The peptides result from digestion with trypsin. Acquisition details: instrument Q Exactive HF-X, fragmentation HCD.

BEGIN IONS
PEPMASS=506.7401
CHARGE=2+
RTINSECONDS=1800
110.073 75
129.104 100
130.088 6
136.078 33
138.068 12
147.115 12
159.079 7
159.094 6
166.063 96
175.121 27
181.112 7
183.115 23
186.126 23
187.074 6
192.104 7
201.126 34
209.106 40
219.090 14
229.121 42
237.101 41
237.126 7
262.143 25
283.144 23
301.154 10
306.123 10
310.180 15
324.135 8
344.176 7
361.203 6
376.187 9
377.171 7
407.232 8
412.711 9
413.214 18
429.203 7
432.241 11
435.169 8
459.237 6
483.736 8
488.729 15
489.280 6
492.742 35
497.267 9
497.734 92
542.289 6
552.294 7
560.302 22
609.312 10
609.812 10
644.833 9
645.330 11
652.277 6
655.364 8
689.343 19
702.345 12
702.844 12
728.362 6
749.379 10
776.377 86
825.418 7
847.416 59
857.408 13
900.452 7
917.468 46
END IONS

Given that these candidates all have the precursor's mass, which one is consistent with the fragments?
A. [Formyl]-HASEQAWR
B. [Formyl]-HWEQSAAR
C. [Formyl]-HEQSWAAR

Candidate A. b and y ion matches: 11 for A, 3 for B and 3 for C.

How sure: 0.90
Ions assigned: 175.121 y1; 361.203 y2; 432.241 y3; 560.302 y4; 689.343 y5; 776.377 y6; 847.416 y7; 166.063 b1; 237.101 b2; 324.135 b3; 652.277 b6; 344.176 y2-NH3; 542.289 y4-H2O; 219.090 b2-H2O; 306.123 b3-H2O; 435.169 b4-H2O; 138.068 a1; 209.106 a2; 497.734 p-H2O++; 159.079 int. AS; 110.073 H immonium; 159.094 W immonium